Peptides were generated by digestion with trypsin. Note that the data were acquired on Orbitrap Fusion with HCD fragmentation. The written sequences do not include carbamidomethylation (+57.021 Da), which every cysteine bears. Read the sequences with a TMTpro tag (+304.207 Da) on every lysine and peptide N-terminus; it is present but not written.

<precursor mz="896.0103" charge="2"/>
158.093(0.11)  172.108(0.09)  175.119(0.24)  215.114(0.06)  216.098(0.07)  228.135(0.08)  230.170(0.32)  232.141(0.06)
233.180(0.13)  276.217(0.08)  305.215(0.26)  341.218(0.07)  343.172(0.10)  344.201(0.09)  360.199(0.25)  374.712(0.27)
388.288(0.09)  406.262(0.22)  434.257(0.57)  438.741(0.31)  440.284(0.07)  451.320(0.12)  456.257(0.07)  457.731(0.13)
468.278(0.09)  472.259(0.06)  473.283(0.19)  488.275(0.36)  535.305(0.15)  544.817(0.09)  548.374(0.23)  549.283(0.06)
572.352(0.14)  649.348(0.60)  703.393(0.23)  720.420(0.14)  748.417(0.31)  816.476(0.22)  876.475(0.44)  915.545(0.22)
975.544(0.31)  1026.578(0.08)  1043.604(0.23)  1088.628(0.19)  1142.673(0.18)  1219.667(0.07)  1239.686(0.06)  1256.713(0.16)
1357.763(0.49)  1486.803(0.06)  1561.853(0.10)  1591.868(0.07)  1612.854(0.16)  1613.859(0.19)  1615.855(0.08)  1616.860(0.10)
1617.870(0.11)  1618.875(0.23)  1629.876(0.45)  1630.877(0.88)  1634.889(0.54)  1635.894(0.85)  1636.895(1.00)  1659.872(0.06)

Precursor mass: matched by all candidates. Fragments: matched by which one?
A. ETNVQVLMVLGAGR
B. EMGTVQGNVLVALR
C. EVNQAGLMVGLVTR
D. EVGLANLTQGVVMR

Pick A, ETNVQVLMVLGAGR. Match counts for b and y ions: 20 for A, 3 for B, 4 for C and 3 for D.

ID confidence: 0.99
Matched peaks:
- b3, 649.35
- b1, 434.26
- y13, 1357.76
- b5, 876.48
- b4, 748.42
- b6, 975.54
- whole tag, 305.22
- y4, 360.20
- y1, 175.12
- y10, 1043.60
- y7, 703.39
- y8, 816.48
- y9, 915.55
- a1, 406.26
- y5, 473.28
- b7, 1088.63
- y11, 1142.67
- y12, 1256.71
- b2, 535.31
- a4, 720.42
- y6, 572.35
- y1-NH3, 158.09
- y4-NH3, 343.17
- internal-VLM, 344.20
- internal-VQ, 228.14
- y10-NH3, 1026.58
- internal-QVL, 341.22
- y5-NH3, 456.26
- internal-VQVL, 440.28
- b8, 1219.67
- internal-TN, 216.10
- internal-QVLM, 472.26
- y2-NH3, 215.11
- y2, 232.14
- y12-NH3, 1239.69